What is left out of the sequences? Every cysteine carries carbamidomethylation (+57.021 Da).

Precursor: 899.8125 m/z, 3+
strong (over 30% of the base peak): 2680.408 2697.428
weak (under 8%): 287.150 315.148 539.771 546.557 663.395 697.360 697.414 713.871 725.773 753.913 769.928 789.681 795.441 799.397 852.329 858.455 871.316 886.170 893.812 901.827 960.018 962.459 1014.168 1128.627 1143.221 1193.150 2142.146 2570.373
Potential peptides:
* QWQLSHAQVLLHNVDNQAVLLDR - 0.60
* other - 0.40
Neutral mass: 2696.416 Da
Labelled peaks:
- a2, 287.150
- b2, 315.148
- b9++, 539.771
- y12++, 697.360
- y13++, 753.913
- prec-H2O+++, 893.812
- b8-NH3, 962.459
- y19, 2142.146
- prec, 2697.428

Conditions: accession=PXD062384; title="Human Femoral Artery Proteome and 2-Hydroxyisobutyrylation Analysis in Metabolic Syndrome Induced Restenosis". Organism: Homo sapiens. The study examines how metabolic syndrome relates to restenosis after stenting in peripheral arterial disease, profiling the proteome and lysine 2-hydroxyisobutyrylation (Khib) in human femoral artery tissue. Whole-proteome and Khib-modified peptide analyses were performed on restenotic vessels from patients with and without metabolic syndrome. Digestion protease: trypsin. These spectra were measured on timsTOF Pro. These are deconvoluted peaks, so an ion of higher charge, the precursor included, can appear at its 1+ m/z.